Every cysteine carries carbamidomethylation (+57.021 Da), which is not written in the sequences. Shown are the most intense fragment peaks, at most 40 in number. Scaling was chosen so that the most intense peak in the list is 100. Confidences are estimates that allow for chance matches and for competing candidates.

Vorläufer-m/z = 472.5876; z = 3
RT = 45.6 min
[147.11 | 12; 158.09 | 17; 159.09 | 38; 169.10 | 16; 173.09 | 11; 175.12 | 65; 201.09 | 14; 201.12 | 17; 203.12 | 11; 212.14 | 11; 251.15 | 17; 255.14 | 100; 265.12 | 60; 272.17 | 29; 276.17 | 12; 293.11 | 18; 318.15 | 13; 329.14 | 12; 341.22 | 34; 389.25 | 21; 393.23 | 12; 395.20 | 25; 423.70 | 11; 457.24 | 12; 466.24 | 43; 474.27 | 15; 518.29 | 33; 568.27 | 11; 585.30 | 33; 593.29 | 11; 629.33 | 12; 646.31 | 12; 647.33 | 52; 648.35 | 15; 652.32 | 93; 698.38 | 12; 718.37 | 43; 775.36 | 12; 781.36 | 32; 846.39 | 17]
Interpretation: KQAEQIAEELTR
Estimated confidence: almost certain
PTMs: none
Molecular formula: C59H102N18O22
Backbone bonds with an ion: 8 of 11
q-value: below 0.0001
Species: Cupriavidus metallidurans
Neutral mass: 1414.741 Da
Interpreted peaks: {"175.12": "y1", "647.33": "y5", "718.37": "y6", "518.29": "y4", "585.30": "b5", "389.25": "y3", "158.09": "y1-17", "276.17": "y2", "629.33": "y5-18", "457.24": "b4", "698.38": "b6", "329.14": "int QAE", "568.27": "b5-17"}
Probable second peptide in the scan: YEWAGYR (2+, m/z 472.72): b2 293.11, y3 395.20, y4 466.24, y5 652.32, y6 781.36

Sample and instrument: Taxon: Cupriavidus metallidurans CH34. Experimental condition: medium: Tris-buffered mineral salt medium with sodium gluconate. Protein cleavage by trypsin. Precursors were fragmented using HCD; instrument: Orbitrap Exploris 480.